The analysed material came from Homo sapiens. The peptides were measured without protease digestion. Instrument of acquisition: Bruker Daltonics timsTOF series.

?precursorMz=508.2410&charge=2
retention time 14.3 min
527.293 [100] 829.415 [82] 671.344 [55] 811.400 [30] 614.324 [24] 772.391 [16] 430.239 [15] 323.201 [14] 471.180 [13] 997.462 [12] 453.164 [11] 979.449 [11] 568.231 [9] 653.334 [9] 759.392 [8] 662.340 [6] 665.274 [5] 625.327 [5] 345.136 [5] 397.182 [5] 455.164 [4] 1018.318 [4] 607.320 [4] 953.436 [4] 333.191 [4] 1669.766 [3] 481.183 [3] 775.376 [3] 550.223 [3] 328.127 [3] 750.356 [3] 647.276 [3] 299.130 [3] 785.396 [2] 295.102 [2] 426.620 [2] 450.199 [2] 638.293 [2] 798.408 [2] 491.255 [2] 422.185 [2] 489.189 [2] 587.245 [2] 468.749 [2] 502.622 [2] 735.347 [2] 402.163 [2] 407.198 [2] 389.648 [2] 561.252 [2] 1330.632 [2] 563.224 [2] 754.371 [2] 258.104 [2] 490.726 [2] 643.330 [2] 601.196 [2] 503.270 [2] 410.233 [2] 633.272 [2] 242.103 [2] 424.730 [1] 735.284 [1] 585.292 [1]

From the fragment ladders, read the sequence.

The precursor at m/z 508.2410 with charge 2+ has a neutral mass of 1014.467 Da.

y-ion series, C-terminus onward, starting at 19.018 (water plus a proton):
y2 333.191: +314.173 = a gap that could be K + W
y3 430.239: +97.048 = P
y4 527.293: +97.054 = P
y5 614.324: +87.031 = S
y6 671.344: +57.020 = G
y7 772.391: +101.047 = T
y8 829.415: +57.024 = G
Spacing between the final y ion and MH+: 186.06 = a gap that could be W, or A + D, or E + G

b-ion ladder, read starting at the N-terminus, from a single proton (1.007):
b ion 345.136: +344.129 = a stretch that the mass alone does not identify
b ion 402.163: +57.027 = G
b ion 489.189: +87.026 = S
b ion 811.400: +322.211 = a stretch that the mass alone does not identify
MH+ minus water minus the last b ion: 186.06 = W

The complement of y 333.191 lies 128.11 from b 811.400: K

What the steps support is <gap 186.06>GTGSPPKW; they leave the rest open.

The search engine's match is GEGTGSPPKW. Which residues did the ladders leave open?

GE weighs 186.064, for the gap of 186.06.
Whole peptide: calculated 1014.477 Da, measured 1014.467.

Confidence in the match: confident
Explained peaks:
y2: 333.191
y3: 430.239
y4: 527.293
y5: 614.324
y6: 671.344
y7: 772.391
y8: 829.415
b4: 345.136
b5: 402.163
b6: 489.189
b9: 811.400
y6-18: 653.334
y7-18: 754.371
b6-18: 471.180
b7-18: 568.231
b8-18: 665.274
internal-PPK: 323.201
internal-SPPK: 410.233